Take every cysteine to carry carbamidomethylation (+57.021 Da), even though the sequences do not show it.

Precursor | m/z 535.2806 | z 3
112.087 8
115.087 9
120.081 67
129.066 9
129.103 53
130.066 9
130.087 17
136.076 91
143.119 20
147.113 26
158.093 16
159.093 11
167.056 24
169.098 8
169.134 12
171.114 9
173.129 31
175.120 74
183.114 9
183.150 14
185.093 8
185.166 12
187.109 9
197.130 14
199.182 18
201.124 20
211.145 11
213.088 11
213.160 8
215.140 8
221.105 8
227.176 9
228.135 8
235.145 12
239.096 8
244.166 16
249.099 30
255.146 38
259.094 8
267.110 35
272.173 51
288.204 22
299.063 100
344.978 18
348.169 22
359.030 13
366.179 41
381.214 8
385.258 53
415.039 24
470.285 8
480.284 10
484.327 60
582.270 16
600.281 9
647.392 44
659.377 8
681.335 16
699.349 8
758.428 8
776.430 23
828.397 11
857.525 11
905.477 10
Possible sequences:
1. EHVFSVEEYVLPR | confident, 99%
Mods: none
Backbone bonds with an ion: 10 of 12
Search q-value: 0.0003
Measured neutral mass: 1602.820 Da
Order not shown by the fragments: E1-H2, F4-S5
Peaks accounted for: R-NH3 immonium (112.09), F immonium (120.08), Y immonium (136.08), y1-NH3+ (158.09), internal SV-H2O (169.10), y1+ (175.12), internal LP-CO (183.15), internal VL-CO (185.17), internal SV (187.11), internal LP (211.15), internal VL (213.16), b2-H2O+ (249.10), y2-NH3+ (255.15), internal EE (259.09), b2+ (267.11), y2+ (272.17), b3-H2O+ (348.17), b3+ (366.18), y3+ (385.26), y4+ (484.33), b5-H2O+ (582.27), b5+ (600.28), y5+ (647.39), b6-H2O+ (681.34), b6+ (699.35), y6-H2O+ (758.43), y6+ (776.43), b7+ (828.40), y7+ (905.48)

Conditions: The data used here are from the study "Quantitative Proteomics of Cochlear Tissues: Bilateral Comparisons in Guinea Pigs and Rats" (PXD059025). Species in the dataset: Rattus norvegicus and Cavia porcellus. Recorded for this sample: run type: fraction series; material: cochlea (whole tissue); health: healthy; extract: SDS-PAGE in-gel trypsin digest; fraction: gel slice 2. Protease for the digest: trypsin. Fragmentation: HCD; instrument: Q Exactive.